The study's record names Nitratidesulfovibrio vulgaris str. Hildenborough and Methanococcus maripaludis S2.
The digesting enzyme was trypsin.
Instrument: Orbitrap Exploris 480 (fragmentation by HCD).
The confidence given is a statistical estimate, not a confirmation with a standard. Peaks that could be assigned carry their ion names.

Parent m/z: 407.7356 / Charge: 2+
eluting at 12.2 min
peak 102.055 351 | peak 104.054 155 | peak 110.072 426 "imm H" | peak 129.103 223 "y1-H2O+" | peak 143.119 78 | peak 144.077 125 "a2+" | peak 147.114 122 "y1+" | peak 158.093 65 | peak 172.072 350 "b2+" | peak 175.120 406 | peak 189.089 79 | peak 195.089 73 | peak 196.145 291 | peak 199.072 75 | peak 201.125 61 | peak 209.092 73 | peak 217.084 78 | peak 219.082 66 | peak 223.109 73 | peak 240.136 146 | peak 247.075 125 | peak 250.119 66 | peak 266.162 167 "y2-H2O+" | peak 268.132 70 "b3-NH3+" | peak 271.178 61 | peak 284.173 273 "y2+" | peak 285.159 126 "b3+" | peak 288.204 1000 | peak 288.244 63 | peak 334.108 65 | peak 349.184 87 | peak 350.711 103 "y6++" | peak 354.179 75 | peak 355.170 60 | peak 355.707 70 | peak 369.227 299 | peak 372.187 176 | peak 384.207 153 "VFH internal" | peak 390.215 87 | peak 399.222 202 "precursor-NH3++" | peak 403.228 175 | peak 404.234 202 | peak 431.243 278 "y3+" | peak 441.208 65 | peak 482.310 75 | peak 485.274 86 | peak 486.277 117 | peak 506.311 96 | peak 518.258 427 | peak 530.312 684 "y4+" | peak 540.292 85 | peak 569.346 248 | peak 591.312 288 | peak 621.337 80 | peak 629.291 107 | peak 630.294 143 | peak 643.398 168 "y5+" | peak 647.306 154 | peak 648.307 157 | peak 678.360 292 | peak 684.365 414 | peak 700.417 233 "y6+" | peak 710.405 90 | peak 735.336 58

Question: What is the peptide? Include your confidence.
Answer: NGIVFHK
Confidence in the match: 99%
Other contenders: none in contention
Looks chimeric with: NKELSEDDLR (3+, m/z 406.87): y1+ 175.120, y2+ 288.204, b3+ 372.187, b4+ 485.274, y4+ 518.258, y5+ 647.306